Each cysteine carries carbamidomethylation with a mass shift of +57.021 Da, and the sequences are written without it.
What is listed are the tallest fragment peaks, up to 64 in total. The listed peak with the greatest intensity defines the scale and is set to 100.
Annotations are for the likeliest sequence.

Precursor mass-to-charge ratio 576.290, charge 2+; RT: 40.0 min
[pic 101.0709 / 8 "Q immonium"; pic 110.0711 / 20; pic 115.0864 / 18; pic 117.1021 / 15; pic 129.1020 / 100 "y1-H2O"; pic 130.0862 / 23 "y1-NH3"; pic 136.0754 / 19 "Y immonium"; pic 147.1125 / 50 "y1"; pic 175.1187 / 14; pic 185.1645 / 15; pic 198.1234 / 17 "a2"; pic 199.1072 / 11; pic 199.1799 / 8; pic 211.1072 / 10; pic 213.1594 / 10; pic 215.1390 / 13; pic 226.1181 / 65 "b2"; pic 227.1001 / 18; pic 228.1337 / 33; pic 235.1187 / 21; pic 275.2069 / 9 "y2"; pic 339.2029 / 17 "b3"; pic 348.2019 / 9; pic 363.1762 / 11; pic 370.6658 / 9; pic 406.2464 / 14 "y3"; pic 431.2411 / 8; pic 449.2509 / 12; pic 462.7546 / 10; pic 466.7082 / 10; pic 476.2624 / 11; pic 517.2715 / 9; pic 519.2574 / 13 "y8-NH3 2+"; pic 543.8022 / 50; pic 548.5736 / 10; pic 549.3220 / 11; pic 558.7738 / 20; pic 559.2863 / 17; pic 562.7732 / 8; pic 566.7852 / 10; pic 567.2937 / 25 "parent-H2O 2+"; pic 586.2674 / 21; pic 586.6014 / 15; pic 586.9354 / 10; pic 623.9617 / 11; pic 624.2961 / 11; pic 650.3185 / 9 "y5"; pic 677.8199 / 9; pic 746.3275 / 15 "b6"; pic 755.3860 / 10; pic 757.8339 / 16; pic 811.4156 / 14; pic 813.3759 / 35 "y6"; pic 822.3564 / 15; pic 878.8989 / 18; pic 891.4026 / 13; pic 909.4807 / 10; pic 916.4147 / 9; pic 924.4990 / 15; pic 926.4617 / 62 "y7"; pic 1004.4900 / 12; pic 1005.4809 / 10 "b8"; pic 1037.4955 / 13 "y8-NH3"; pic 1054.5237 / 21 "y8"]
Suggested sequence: PQLYEDMKK
Estimated confidence: 99%
Modifications: none | Theoretical neutral mass: 1150.5692 Da | Peptide ends: one end was not made by the enzyme

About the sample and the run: Digest: trypsin. Fragmentation was carried out by HCD, with Orbitrap Exploris 480 as the instrument.